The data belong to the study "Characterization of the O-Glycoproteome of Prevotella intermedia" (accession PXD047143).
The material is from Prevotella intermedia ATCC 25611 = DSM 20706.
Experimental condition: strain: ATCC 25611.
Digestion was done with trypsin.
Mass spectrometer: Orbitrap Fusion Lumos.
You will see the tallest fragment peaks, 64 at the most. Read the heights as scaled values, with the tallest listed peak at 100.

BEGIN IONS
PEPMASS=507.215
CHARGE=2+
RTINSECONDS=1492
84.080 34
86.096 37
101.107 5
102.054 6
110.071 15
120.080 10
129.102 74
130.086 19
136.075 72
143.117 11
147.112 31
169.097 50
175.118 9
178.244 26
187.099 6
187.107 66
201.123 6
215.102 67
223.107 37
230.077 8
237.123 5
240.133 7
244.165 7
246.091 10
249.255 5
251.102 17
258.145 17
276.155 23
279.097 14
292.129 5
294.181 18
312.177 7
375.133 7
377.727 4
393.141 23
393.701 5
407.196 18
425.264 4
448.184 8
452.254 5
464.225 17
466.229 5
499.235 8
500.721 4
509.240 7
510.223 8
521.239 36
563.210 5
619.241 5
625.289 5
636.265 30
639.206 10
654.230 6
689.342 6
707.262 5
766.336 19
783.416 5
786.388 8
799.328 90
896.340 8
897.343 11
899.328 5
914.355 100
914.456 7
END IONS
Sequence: VDYDNMEK (99%)
Formula: C42H64N10O17S | Theoretical neutral mass: 1012.4172 Da | Intensity explained: 65% | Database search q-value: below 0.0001 | Protein's organism: Prevotella intermedia | Measured neutral mass: 1012.415 Da
Fragment ions: 147.112 y1 +K; 276.155 y2 +E; 407.196 y3 +M; 521.239 y4 +N; 636.265 y5 +D; 799.328 y6 +Y; 914.355 y7 +D; 215.102 b2 +VD; 129.102 y1-H2O; 130.086 y1-NH3; 258.145 y2-H2O; 619.241 y5-NH3; 896.340 y7-H2O; 187.107 a2; 230.077 internal DN; 246.091 internal NM; 251.102 internal DY-CO; 279.097 internal DY; 375.133 internal NME; 393.141 internal YDN; 84.080 imm K-NH3; 101.107 imm K; 102.054 imm E; 136.075 imm Y